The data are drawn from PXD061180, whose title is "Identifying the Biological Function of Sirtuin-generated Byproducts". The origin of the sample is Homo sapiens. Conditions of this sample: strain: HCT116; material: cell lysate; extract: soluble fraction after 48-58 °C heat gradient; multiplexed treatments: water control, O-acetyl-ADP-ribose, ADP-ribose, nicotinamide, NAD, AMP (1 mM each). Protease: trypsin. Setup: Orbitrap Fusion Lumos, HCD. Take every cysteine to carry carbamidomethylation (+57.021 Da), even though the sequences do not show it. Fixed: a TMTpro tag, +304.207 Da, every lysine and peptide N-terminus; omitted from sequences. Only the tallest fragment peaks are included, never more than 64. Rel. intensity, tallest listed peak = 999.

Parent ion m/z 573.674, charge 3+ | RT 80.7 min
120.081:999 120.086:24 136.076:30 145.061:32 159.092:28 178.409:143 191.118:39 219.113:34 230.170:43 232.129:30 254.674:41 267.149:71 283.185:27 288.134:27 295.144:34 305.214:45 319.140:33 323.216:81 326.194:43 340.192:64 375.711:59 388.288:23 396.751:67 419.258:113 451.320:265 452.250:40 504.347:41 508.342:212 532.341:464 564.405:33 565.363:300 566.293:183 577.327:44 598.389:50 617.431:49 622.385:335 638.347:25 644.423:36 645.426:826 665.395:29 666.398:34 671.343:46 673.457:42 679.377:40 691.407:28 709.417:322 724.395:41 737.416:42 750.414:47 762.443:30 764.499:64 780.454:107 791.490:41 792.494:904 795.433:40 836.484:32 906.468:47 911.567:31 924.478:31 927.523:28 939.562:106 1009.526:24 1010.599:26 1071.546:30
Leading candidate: NLLFFASGGGK
Assignment confidence: firm
Modifications: only the fixed ones
Calculated monoisotopic mass: 1718.0012 Da
Matched intensity: 77%
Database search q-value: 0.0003
Source protein: BOS complex subunit NCLN (NCLN, Q969V3)
Residues the ladder does not order: none
Matched peaks: 120.081 = Imm-F, 145.061 = int(SG), 191.118 = int(FA-CO), 219.113 = int(FA), 254.674 = y2++, 267.149 = int(FF-CO), 283.185 = y3++, 295.144 = int(FF), 305.214 = cleaved tag, 419.258 = b1, 451.320 = y1, 504.347 = a2, 508.342 = y2, 532.341 = b2, 565.363 = y3, 617.431 = a3, 622.385 = y4, 645.426 = b3, 691.407 = y5-H2O, 709.417 = y5, 762.443 = y6-H2O, 764.499 = a4, 780.454 = y6, 792.494 = b4, 911.567 = a5, 927.523 = y7, 939.562 = b5, 1010.599 = b6